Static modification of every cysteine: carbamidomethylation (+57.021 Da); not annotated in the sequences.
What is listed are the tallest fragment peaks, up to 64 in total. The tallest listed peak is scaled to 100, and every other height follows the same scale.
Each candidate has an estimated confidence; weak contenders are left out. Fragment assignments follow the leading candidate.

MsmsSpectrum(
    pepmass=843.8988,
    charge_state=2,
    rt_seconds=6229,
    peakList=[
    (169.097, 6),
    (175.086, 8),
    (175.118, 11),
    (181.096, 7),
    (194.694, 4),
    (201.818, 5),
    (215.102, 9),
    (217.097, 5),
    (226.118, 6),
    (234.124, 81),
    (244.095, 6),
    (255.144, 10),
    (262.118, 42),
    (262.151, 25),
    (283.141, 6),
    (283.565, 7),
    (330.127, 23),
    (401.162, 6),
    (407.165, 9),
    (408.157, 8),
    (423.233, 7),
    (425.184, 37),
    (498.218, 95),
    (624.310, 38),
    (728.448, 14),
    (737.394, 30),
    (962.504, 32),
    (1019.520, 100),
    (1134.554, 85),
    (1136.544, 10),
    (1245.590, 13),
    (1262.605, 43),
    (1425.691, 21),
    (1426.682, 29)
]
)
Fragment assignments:
m/z 175.118: y1
m/z 423.233: y3
m/z 624.310: y5
m/z 737.394: y6
m/z 962.504: y8
m/z 1019.520: y9
m/z 1134.554: y10
m/z 1262.605: y11
m/z 1425.691: y12
m/z 262.118: b2
m/z 425.184: b3
m/z 1245.590: y11-NH3
m/z 407.165: b3-H2O
m/z 408.157: b3-NH3
m/z 234.124: a2
m/z 226.118: PQ internal
m/z 244.095: QD internal
m/z 283.141: GPQ internal
Candidate: NFYQDGPQLSNTFR
Chance of being right: 99%
Other candidates: none in contention
Modifications: none
Molecular formula: C75H107N21O24
Share of listed intensity explained: 68%
Backbone bonds with an ion: 9 of 13
Source protein: Acyl-CoA dehydrogenase (B9G79_04635, A0A1Z3N603)
Protein positions: 3-16
Observed mass: 1685.783 Da
Order not shown by the fragments: N1-F2, P7-Q8, S10-N11, T12-F13

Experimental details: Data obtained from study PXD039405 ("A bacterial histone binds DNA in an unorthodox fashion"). Sample conditions: organism: Bdellovibrio bacteriovorus; material: cells; extract: whole cell extract; method: Q Exactive, HCD, 120 min gradient. Proteins were subjected to digestion with trypsin. Dissociation method: HCD.